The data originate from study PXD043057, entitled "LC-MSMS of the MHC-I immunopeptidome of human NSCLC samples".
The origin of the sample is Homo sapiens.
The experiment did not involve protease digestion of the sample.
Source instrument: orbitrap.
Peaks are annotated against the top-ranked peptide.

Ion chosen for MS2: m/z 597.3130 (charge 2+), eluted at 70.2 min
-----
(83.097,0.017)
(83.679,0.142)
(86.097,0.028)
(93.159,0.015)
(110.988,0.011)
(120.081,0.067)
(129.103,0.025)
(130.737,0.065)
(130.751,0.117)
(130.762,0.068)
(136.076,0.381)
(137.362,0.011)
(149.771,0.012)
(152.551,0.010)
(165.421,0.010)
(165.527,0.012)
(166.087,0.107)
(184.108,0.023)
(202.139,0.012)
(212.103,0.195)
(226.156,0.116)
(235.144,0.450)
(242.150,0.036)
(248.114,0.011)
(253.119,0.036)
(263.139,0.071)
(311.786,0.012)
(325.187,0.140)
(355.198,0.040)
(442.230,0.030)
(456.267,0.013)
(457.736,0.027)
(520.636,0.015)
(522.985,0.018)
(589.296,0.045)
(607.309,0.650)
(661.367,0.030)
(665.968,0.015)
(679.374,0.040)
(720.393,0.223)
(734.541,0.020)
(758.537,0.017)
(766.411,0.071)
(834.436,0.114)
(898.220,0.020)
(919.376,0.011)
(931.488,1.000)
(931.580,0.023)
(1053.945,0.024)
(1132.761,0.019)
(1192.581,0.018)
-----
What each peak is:
| m/z | ion |
|---|---|
| 86.097 | imm. L/I |
| 120.081 | imm. F |
| 136.076 | imm. Y |
| 166.087 | y1 |
| 184.108 | PN-28 internal |
| 212.103 | PN internal |
| 226.156 | PK internal |
| 235.144 | a2 |
| 253.119 | y2 |
| 263.139 | b2 |
| 325.187 | PNL internal |
| 355.198 | PKE internal |
| 442.230 | PKES internal |
| 457.736 | y8-17^2 |
| 589.296 | y5-18 |
| 607.309 | y5 |
| 679.374 | PNLPKE internal |
| 720.393 | y6 |
| 834.436 | y7 |
| 931.488 | y8 |
Putative peptide: VYPNLPKESF [99%]
Modified residues: none; Molecular formula: C57H84N12O16; Calculated monoisotopic mass: 1192.6128 Da; Error: -1.2 ppm; Protein match: Flavin-containing monooxygenase 3 (FMO3, P31513); Species: Homo sapiens; Neutral mass: 1192.611 Da; Order taken from the database: V1-Y2, P6-E8